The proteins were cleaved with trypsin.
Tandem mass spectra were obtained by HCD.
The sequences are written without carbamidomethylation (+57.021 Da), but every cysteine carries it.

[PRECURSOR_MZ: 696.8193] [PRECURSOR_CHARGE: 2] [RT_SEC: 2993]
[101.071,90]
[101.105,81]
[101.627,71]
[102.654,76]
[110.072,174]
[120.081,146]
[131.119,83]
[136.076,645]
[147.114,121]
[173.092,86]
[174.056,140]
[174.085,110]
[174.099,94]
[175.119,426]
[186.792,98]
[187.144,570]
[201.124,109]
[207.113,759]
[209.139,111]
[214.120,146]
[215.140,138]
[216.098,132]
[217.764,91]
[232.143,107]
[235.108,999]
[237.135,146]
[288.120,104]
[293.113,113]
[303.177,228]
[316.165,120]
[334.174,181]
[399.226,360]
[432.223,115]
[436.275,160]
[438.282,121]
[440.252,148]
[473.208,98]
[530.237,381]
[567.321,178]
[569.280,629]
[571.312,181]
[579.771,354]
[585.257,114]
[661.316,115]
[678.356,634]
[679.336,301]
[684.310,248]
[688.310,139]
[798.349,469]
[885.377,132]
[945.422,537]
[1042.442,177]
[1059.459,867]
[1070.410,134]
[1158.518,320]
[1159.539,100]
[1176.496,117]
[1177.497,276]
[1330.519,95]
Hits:
* AYVNFNDHEAGR (confident)
Error: +1.6 ppm
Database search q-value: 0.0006
Order not shown by the fragments: A1-Y2
Matched peaks: 110.072 imm H; 120.081 imm F; 136.076 imm Y; 175.119 y1; 207.113 a2; 214.120 int(VN); 232.143 y2; 235.108 b2; 303.177 y3; 316.165 b3-H2O; 334.174 b3; 432.223 y4; 473.208 y8^2; 530.237 y9^2; 569.280 y5; 579.771 y10^2; 684.310 y6; 688.310 p-NH3^2; 798.349 y7; 945.422 y8; 1042.442 y9-NH3; 1059.459 y9; 1158.518 y10